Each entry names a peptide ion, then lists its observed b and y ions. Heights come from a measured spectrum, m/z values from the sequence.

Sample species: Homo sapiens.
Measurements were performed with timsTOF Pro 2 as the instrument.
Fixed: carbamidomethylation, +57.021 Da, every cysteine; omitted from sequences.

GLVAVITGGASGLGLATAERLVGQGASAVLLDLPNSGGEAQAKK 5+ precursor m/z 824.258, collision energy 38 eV
(270.181 465) = b3+,
(341.218 451) = b4+,
(346.245 237) = y3+,
(440.287 1000) = b5+,
(474.303 26) = y4+,
(543.781 275) = y11++,
(545.341 263) = y5+,
(553.371 462) = b6+,
(600.323 330) = y12++,
(654.419 431) = b7+,
(657.836 202) = y13++,
(674.383 211) = y6+,
(711.440 211) = b8+,
(714.378 382) = y14++,
(731.405 92) = y7+,
(768.461 298) = b9+,
(770.920 225) = y15++,
(788.426 254) = y8+,
(820.454 468) = y16++,
(839.499 240) = b10+,
(855.973 243) = y17++,
(875.458 246) = y9+,
(899.489 266) = y18++,
(926.531 240) = b11+,
(935.007 324) = y19++,
(963.518 364) = y20++,
(983.552 306) = b12+,
(989.501 110) = y10+,
(1027.547 179) = y21++,
(1032.594 347) = b23++,
(1056.058 437) = y22++,
(1086.554 379) = y11+,
(1096.624 263) = b24++,
(1096.636 182) = b13+,
(1105.592 330) = y23++,
(1153.658 228) = b14+,
(1162.134 251) = y24++,
(1199.638 188) = y12+,
(1240.185 260) = y25++,
(1314.665 159) = y13+,
(1337.779 55) = b16+,
(1390.749 277) = y28++,
(1427.749 194) = y14+,
(1482.809 66) = y30++,
(1540.833 38) = y15+

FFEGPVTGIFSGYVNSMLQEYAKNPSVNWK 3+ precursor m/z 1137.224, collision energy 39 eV
(295.144 485) = b2+,
(481.208 772) = b4+,
(677.329 713) = b6+,
(730.388 640) = y6+,
(778.377 566) = b7+,
(835.398 632) = b8+,
(844.431 632) = y7+,
(897.946 522) = y15++,
(948.483 985) = b9+,
(1095.551 448) = b10+,
(1158.060 618) = y20++,
(1182.583 632) = b11+,
(1231.594 743) = y21++,
(1316.647 500) = y23++,
(1367.171 949) = y24++,
(1402.668 346) = b13+,
(1465.231 544) = y26++,
(1493.742 1000) = y27++

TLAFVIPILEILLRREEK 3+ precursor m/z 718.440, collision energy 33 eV
(286.176 607) = b3+,
(415.746 54) = y6++,
(433.245 482) = b4+,
(532.313 661) = b5+,
(754.962 1000) = y12++,
(811.504 554) = y13++,
(861.038 583) = y14++,
(934.572 393) = y15++,
(970.091 673) = y16++,
(1026.633 875) = y17++